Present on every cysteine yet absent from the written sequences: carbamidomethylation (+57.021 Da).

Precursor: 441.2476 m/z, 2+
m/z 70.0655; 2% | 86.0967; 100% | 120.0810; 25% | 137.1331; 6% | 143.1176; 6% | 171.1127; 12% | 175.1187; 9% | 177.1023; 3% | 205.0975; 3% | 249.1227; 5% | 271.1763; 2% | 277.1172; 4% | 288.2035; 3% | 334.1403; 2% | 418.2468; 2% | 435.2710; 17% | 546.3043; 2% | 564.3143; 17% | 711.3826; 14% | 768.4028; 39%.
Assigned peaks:
Imm-L/I	86.0967
Imm-F	120.0810
a2	143.1176
b2	171.1127
y1	175.1187
int GF-CO	177.1023
int GF	205.0975
int FE-CO	249.1227
y2-NH3	271.1763
int FE	277.1172
y2	288.2035
int GFE	334.1403
y3-NH3	418.2468
y3	435.2710
y4-H2O	546.3043
y4	564.3143
y5	711.3826
y6	768.4028
Potential peptides:
  IGFEFLR	very strong, 99%
Mods: none
Monoisotopic mass: 880.4807 Da
Matched intensity: 97%
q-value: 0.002
From protein: Short chain dehydrogenase (SMACR_01191, A0A8S8ZXZ9)
Position in protein: 13-19
Protein's organism: Sordaria macrospora
Cleavage: one end was not made by the enzyme

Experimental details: Taxonomy: Sordaria macrospora. Recorded for this sample: strain: R19027 (wild type); genotype: wild type; genome: PRJNA391581; material: mycelium; time: 7 days; medium: BMM liquid medium; method: trypsin digestion, pH 8. The digestion used trypsin.